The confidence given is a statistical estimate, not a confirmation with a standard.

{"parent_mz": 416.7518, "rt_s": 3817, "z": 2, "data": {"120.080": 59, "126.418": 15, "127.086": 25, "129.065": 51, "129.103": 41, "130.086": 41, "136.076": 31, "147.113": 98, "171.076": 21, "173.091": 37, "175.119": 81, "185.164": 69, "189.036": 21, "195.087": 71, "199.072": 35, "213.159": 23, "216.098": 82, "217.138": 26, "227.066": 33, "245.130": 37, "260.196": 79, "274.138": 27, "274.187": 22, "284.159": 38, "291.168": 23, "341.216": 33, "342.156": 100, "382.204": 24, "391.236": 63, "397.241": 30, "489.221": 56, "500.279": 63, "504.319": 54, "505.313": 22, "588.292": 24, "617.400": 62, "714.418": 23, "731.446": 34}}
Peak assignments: 147.113 (y1 +K), 260.196 (y2 +L), 391.236 (y3 +M), 504.319 (y4 +L), 617.400 (y5 +L), 731.446 (y6 +N), 216.098 (b2 +TN), 129.103 (y1-H2O), 130.086 (y1-NH3), 714.418 (y6-NH3), 199.072 (b2-NH3), 341.216 (internal NLL)
Best hit: TNLLMLK
Certainty: 0.98
Mods: none; Formula: C37H69N9O10S; Calculated monoisotopic mass: 831.4888 Da; Order not fixed by the main ion series: none

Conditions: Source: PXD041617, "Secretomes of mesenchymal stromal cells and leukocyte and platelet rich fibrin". Organism(s): Homo sapiens. Recorded for this sample: material: L-PRF conditioned medium; extract: conditioned medium, 3 kDa ultrafiltration. Proteolytic enzyme: trypsin. These are HCD spectra acquired on LTQ Orbitrap Elite.